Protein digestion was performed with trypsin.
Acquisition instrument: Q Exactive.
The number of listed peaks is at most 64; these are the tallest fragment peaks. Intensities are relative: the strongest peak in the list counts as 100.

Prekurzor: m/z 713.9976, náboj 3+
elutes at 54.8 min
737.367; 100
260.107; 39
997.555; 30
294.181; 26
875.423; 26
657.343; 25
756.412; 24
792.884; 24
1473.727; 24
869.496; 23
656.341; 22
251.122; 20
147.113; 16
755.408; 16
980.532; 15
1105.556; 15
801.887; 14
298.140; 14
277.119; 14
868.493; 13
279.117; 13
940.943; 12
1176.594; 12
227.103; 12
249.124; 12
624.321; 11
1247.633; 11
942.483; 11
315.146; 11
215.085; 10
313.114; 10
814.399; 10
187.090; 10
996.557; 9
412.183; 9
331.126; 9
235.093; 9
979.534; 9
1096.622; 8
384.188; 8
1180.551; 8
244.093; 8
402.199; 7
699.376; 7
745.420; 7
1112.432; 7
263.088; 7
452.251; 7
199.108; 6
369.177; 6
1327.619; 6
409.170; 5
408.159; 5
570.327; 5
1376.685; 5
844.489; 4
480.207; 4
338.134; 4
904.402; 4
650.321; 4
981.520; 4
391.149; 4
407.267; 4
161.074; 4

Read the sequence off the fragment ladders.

Taking the precursor at m/z 713.9976 with its charge of 3+, we get a neutral mass of 2138.971 Da.

y series | from C-terminus | start H2O + H+ (19.018):
y1 147.113: +128.095 = K
y2 294.181: +147.068 = F
y3 407.267: +113.086 = L/I
y4 570.327: +163.060 = Y
y5 699.376: +129.049 = E
y6 814.399: +115.023 = D
y8 1105.556: +291.157 = a mass that would fit K + Y
y9 1176.594: +71.038 = A
y10 1247.633: +71.039 = A
y11 1376.685: +129.052 = E
y12 1473.727: +97.042 = P
From the final y ion to the whole peptide (MH+): 666.25 = a gap that this step does not resolve

Here is the b series, read from the N-terminus and starting from a proton (1.007):
b(n) 260.107: +259.100 = a mass that would fit C(+57.02) + V, or M + Q
b(n) 391.149: +131.042 = M

Across the two ladders, b 391.149 to the complement of y 1473.727: 276.11 = a mass that would fit E + F

These steps get as far as <gap 259.100>M<gap 276.11>PEAA<gap 291.157>DEYLFK, leaving the gaps open. Leu and Ile weigh the same, so both are written L.

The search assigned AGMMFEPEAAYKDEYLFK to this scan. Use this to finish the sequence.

- AGM: calculated 259.099, observed 259.100
- FE: calculated 276.111, observed 276.11
- YK: calculated 291.158, observed 291.157
Its calculated mass is 2138.969 Da, and the precursor gives 2138.971.

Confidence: 99%
Interpreted peaks: 147.11 (y1) | 199.11 (EP-CO internal) | 227.10 (EP internal) | 235.09 (MM-CO internal) | 249.12 (FE-CO internal) | 251.12 (MF-CO internal) | 260.11 (b3) | 263.09 (MM internal) | 277.12 (FE internal) | 279.12 (MF internal) | 294.18 (y2) | 298.14 (PEA internal) | 369.18 (PEAA internal) | 391.15 (b4) | 407.27 (y3) | 408.16 (MFE internal) | 570.33 (y4) | 624.32 (y10++) | 699.38 (y5) | 737.37 (y12++) | 792.88 (y13-H2O++) | 801.89 (y13++) | 814.40 (y6) | 875.42 (y14++) | 940.94 (y15++) | 1105.56 (y8) | 1176.59 (y9) | 1247.63 (y10) | 1376.69 (y11) | 1473.73 (y12)
Apparently also in the isolation window: AGDSVQLVGFGTFK (2+, m/z 713.37): 244.09 (b3) | 331.13 (b4) | 452.25 (y4) | 656.34 (y6) | 755.41 (y7) | 868.49 (y8) | 996.56 (y9)